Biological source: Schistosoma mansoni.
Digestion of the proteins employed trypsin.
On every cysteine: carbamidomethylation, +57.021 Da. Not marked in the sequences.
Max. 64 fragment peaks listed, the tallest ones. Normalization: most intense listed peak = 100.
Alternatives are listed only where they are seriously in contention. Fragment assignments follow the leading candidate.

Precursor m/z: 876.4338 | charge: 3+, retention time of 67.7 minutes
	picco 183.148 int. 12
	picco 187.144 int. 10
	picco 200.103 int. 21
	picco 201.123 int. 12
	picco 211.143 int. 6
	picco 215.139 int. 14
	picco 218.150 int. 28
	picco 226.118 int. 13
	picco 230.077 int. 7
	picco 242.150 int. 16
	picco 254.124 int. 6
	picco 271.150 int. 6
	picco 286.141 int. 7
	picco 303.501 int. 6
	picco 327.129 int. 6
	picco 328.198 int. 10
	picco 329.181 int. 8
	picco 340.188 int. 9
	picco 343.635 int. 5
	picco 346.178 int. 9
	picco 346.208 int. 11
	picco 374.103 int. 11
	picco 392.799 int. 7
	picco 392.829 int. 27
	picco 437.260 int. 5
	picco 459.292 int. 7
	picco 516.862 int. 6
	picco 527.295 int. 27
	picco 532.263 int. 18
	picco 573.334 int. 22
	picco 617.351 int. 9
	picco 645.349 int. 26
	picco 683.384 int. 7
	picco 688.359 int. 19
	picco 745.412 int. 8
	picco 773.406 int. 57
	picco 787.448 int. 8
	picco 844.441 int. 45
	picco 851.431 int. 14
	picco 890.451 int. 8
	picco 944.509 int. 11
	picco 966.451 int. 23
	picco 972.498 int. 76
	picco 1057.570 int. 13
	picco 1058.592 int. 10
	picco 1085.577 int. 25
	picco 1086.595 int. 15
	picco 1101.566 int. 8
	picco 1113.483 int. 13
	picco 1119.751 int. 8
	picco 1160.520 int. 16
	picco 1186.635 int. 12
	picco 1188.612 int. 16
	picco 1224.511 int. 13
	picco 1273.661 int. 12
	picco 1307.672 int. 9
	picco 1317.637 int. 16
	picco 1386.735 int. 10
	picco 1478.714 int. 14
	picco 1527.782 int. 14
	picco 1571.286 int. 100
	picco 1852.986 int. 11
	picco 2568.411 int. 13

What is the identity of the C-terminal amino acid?
Lysine, symbol K.

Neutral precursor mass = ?
The m/z less the proton mass (1.00728), all multiplied by 3, is 2626.280 Da.

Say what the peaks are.
187.144 internal LT-CO, 200.103 internal QA, 201.123 y_2-NH3, 215.139 internal LT, 218.150 y_2, 230.077 internal DN, 242.150 internal LQ, 254.124 b_2-NH3, 271.150 b_2, 328.198 y_3-H2O, 329.181 y_3-NH3, 346.208 y_3, 459.292 y_4, 532.263 b_4, 573.334 y_5, 617.351 a_5, 645.349 b_5, 688.359 y_6, 745.412 a_6, 773.406 b_6, 844.441 b_7, 851.431 y_7, 944.509 a_8, 966.451 y_8, 972.498 b_8, 1085.577 b_9, 1113.483 y_9, 1186.635 b_10, 1224.511 y_10-NH3, 1273.661 b_11, 1386.735 b_12, 1478.714 y_13-CH4SO

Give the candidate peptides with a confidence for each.
NRFNLQAQLTSLQM(ox)DYDNLQAK
Reliability: 99%
Could also be: n/a

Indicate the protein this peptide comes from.
Paramyosin (P06198), residues 241 to 262 (shared; other genes: 1).